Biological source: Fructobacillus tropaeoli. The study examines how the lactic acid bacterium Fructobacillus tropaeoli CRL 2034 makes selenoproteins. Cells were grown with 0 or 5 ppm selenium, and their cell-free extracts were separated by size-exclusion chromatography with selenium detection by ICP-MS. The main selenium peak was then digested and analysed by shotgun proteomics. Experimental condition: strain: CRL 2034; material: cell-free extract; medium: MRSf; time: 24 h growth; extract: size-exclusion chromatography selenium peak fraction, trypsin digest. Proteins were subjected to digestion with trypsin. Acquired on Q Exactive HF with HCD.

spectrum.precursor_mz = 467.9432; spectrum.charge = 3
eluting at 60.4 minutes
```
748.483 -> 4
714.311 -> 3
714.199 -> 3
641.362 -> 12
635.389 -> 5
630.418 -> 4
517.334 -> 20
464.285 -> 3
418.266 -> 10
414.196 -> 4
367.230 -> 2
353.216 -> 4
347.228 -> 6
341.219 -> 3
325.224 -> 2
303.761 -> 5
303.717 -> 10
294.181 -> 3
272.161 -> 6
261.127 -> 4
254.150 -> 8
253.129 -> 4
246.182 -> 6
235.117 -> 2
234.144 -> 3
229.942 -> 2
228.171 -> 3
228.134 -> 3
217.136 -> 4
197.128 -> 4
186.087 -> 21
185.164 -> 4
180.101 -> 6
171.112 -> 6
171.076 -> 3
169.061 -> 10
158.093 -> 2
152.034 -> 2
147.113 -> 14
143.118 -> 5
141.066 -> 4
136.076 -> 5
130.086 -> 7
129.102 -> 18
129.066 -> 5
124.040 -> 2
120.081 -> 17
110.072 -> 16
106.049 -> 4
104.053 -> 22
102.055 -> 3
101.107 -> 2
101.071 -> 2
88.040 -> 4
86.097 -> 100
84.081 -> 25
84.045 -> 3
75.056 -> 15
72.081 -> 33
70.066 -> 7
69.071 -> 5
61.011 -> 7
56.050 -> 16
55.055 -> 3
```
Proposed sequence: KVAGIGDMIVATVK [99%]
Molecular formula: C62H112N16O18S | Calculated mass: 1400.8061 Da | Bond coverage: 8 of 13 | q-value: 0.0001 | Protein match: Large ribosomal subunit protein uL14 (rplN, A0A3F3H444) | Taxon: Fructobacillus tropaeoli | Stretches of unproven order: K1-V2, A3-D7
Matched peaks: 72.081 (imm(V)) | 84.081 (imm(K-NH3)) | 86.097 (imm(L/I)) | 88.040 (imm(D)) | 101.071 (internal AG-CO) | 101.107 (a1) | 104.053 (imm(M)) | 129.066 (internal AG) | 129.102 (y1-H2O) | 130.086 (y1-NH3) | 143.118 (internal VA-CO) | 147.113 (y1) | 171.112 (internal VA) | 228.134 (internal VAG) | 228.171 (b2) | 246.182 (y2) | 254.150 (internal VAT-H2O) | 272.161 (internal VAT) | 341.219 (internal VAGI) | 347.228 (y3) | 418.266 (y4) | 517.334 (y5) | 630.418 (y6) | 641.362 (b7)